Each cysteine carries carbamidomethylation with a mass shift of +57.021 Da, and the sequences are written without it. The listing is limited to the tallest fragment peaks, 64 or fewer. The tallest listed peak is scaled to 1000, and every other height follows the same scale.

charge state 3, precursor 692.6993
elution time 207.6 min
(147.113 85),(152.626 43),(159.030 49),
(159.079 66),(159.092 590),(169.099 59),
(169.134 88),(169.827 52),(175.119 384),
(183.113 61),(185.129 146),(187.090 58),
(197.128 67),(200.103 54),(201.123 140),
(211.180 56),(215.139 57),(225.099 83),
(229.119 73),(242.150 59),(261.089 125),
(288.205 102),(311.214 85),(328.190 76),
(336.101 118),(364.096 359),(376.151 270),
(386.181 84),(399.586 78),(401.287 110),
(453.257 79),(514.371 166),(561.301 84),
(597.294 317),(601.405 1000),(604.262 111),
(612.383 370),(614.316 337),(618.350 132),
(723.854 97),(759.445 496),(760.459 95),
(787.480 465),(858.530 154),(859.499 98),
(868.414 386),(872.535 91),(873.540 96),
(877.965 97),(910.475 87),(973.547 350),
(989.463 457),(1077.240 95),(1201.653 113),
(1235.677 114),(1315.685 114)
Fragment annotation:
175.119 → y1
288.205 → y2
401.287 → y3
514.371 → y4
601.405 → y5
787.480 → y6
858.530 → y7
973.547 → y8
1201.653 → y10
614.316 → b5
989.463 → b8
597.294 → b5-NH3
183.113 → int. SI-H2O
201.123 → int. SI
229.119 → int. DL
376.151 → int. PYD
604.262 → int. PYDLD
159.092 → imm W
Ranked matches: {"KLEENPYDLDAWSILIR with an M+1 precursor": "90%"}
Elemental formula: C95H147N23O29
Source protein: Cleavage stimulation factor subunit 3 (CSTF3, Q12996)

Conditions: This one is from Homo sapiens. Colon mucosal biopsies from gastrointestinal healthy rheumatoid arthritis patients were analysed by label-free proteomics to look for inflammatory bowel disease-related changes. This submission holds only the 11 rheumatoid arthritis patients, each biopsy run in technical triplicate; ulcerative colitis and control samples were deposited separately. Biopsies homogenized in sodium deoxycholate buffer, filter-aided trypsin digestion, ethyl acetate phase inversion cleanup; nanoLC on 50 cm C18 column, 225 min gradient, Q Exactive Plus positive mode DDA top12; technical triplicates. The sample: material: colon mucosa biopsy; clinical group: rheumatoid arthritis, gastrointestinal healthy; method: label-free LC-MS/MS, Q Exactive Plus, positive DDA. Digestion of the proteins employed trypsin. Note that fragmentation was by HCD.